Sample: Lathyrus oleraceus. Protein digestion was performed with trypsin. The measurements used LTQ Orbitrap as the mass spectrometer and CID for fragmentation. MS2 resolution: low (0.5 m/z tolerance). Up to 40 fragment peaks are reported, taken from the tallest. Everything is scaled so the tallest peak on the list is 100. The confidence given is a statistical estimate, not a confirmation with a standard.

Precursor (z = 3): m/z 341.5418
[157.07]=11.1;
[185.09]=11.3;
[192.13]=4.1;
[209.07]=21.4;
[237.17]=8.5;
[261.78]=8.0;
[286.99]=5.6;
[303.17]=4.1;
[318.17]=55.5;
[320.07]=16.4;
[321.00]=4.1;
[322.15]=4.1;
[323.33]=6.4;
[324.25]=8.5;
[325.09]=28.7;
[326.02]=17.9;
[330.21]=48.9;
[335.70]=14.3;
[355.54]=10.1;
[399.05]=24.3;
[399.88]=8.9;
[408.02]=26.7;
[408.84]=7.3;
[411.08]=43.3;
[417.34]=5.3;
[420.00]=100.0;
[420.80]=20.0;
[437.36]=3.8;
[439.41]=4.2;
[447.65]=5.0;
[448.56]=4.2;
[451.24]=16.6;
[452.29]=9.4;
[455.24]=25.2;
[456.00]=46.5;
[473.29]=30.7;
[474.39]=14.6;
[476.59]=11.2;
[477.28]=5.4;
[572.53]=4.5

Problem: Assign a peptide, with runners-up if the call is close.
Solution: AHEIVGLRK
Conf.: very high, 99%

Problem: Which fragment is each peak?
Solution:
303.17	y2+
473.29	y4+
237.17	y4++
572.53	y5+
408.02	y7++
476.59	y8++
318.17	y8+++
209.07	b2+
451.24	b4+
320.07	b3-H2O+
335.70	prec-H2O+++